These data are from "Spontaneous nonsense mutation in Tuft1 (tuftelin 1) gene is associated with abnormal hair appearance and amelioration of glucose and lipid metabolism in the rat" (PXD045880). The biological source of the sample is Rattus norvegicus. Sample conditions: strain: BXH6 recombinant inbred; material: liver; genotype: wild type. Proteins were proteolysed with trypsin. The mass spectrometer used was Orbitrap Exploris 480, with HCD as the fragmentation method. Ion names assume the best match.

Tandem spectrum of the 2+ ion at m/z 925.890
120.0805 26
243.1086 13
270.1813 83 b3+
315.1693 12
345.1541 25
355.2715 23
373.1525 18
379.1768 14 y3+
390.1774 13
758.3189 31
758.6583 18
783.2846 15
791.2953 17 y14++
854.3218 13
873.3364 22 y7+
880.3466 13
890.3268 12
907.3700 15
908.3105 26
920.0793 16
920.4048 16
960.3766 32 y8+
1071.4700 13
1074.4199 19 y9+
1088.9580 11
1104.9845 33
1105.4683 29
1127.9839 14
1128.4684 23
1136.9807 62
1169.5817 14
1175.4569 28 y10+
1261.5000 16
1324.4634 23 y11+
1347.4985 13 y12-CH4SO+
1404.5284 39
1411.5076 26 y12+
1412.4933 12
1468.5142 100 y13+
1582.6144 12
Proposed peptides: {"VGLIGSC[Methylthio]TNSSYEDM[Oxidation]GR": "99%"}
Modifications: methylthio (MMTS) blocking on C7 and oxidation on M15; Molecular formula: C73H119N21O29S3; Monoisotopic mass: 1849.7645 Da; Bond coverage: 9 of 16; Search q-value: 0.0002; Measured neutral mass: 1849.765 Da; Order taken from the database: V1-L3, S11-D14, M15-R17